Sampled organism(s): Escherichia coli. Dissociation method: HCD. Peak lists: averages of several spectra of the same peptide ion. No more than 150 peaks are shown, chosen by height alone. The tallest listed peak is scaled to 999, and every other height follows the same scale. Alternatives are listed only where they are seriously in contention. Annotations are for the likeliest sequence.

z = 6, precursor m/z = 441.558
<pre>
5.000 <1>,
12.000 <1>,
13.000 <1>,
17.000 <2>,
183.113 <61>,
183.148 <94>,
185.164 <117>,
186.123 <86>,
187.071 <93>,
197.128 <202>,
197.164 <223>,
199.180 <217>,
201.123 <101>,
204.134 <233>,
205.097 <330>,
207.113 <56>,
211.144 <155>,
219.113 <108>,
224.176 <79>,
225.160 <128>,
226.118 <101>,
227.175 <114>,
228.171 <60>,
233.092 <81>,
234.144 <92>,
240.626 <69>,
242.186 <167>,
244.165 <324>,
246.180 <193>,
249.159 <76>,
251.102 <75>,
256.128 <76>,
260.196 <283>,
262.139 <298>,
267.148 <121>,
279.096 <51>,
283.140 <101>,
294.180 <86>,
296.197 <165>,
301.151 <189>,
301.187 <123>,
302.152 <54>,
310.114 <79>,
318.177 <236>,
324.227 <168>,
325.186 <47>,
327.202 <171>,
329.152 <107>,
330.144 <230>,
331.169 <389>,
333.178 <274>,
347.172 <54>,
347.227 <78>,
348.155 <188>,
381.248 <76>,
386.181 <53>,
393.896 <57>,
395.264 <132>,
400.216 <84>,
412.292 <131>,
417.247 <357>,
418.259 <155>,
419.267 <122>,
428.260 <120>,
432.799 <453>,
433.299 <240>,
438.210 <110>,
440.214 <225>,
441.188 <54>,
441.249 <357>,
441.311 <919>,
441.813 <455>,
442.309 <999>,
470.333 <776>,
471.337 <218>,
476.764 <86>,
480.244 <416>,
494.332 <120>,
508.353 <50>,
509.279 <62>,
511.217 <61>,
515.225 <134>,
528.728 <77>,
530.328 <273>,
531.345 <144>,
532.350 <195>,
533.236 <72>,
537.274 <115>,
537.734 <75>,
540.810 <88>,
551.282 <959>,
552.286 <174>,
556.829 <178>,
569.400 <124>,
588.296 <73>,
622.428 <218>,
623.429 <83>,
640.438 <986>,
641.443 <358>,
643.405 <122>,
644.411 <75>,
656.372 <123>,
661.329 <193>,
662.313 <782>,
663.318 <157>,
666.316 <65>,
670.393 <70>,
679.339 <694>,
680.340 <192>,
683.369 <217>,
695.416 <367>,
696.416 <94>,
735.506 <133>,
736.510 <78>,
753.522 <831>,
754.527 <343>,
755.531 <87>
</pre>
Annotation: y2 +GK (204.134); y3 +N (318.177); y4 +V (417.247); y5 +I (530.328); y6 +L (643.405); y9^2 +DGH (476.764); y10^2 +K (540.810); y11^3 +V (393.896); b2 +YD (279.096); y2-H2O (186.123); y3-NH3 (301.151); y4-NH3 (400.216); a2 (251.102); y3-NH3 13C (302.152); y6 13C (644.411)
Top hit: YDSTHGRFDGTVEVKDGHLIVNGK
Match probability: 0.90
Share of listed intensity explained: 9%; Species: Escherichia coli